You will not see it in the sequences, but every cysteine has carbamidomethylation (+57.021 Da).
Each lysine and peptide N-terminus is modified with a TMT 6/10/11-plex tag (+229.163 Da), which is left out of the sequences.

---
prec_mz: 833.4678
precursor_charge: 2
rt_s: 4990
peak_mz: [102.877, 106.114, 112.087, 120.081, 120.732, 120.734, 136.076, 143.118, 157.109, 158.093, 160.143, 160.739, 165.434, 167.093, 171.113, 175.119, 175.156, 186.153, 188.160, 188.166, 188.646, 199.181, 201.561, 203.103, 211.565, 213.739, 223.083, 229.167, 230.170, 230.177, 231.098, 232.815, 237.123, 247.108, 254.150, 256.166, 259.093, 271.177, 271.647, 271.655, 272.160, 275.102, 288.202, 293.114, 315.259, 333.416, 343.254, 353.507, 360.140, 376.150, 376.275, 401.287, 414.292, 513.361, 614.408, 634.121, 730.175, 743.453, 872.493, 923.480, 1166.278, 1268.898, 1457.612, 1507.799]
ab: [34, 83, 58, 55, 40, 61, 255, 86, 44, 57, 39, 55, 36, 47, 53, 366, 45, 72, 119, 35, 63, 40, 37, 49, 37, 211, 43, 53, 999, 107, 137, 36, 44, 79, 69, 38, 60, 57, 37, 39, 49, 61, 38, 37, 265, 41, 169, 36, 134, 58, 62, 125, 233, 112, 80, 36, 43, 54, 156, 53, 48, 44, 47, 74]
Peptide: IAVTEEYTELIR (confidence 99%)
PTMs: only the fixed ones
Monoisotopic mass: 1664.9188 Da
Precursor error: +1.4 ppm
Bond coverage: 9 of 11
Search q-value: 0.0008
Residues whose order the peaks leave open: Y7-E9
Peak identities:
- immonium R-NH3, 112.09
- immonium Y, 136.08
- y1-H2O, 157.11
- y1-NH3, 158.09
- y1, 175.12
- intact tag, 230.17
- int. AVT-H2O, 254.15
- y2-NH3, 271.18
- int. AVT, 272.16
- y2, 288.20
- a1, 315.26
- b1, 343.25
- int. TEE, 360.14
- y3, 401.29
- b2, 414.29
- b3, 513.36
- b4, 614.41
- b5, 743.45
- b6, 872.49
- y7, 923.48

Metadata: The sample was obtained from Drosophila melanogaster. Sample details: material: whole embryos; time: 3-5 h after egg laying (post-MZT); extract: iPOND streptavidin pull-down of EdU-labelled nascent chromatin; multiplexed conditions: EdU pulse and thymidine chase replicates. Proteins were digested with trypsin. Fragmented by HCD.